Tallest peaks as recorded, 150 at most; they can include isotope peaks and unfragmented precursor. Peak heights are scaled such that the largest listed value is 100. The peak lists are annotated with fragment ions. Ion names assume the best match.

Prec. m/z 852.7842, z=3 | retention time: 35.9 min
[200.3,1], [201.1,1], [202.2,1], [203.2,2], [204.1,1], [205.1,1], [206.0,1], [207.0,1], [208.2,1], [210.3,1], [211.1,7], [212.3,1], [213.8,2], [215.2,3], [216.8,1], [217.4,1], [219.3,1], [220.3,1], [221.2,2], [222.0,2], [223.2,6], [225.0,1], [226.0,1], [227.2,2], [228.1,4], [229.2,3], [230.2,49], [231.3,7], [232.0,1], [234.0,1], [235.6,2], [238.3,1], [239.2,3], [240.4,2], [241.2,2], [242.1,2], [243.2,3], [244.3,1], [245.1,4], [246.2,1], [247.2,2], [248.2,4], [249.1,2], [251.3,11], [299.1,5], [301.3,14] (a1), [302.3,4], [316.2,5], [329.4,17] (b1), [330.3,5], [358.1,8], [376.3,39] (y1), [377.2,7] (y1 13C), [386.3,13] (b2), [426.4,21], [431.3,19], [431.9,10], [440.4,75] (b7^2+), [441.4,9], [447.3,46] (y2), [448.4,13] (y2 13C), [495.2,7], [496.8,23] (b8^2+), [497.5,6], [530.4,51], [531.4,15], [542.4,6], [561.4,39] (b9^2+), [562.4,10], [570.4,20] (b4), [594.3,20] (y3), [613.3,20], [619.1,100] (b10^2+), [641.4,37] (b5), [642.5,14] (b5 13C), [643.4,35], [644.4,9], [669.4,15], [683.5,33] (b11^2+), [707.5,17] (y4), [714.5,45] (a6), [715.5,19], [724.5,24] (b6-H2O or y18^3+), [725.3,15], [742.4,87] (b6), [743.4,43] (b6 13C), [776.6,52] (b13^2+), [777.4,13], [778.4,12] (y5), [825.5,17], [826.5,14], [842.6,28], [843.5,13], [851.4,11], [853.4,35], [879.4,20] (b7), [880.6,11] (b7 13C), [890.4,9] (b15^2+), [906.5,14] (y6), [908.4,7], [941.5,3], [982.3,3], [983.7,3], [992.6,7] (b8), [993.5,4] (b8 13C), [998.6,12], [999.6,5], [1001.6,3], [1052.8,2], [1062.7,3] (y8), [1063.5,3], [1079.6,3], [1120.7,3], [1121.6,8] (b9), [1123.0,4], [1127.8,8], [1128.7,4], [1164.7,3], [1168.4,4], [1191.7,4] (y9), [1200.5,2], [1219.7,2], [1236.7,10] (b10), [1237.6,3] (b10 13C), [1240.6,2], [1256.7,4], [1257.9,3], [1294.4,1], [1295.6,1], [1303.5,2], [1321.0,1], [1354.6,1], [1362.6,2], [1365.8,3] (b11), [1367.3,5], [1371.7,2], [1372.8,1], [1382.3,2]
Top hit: (+229.16)-VGPSATHLEDEEGVQALM(+15.99)AK(+229.16) [confident, 99%]
Chemical formula: C104[13C]8H184N26[15N]2O37S
Calculated mass: 2555.3307 Da
Error: +0.0 ppm
Share of listed intensity explained: 57%
Backbone bonds with an ion: 18 of 19
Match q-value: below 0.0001
Protein's organism: Mus musculus
Precursor neutral mass: 2555.331 Da
Residues the ladder does not order: P3-S4

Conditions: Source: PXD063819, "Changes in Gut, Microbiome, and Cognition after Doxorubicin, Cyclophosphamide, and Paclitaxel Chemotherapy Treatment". Material from Mus musculus was analysed. The protease used was trypsin. For these measurements the instrument was Orbitrap Eclipse. Fragment tolerance: 0.5 m/z.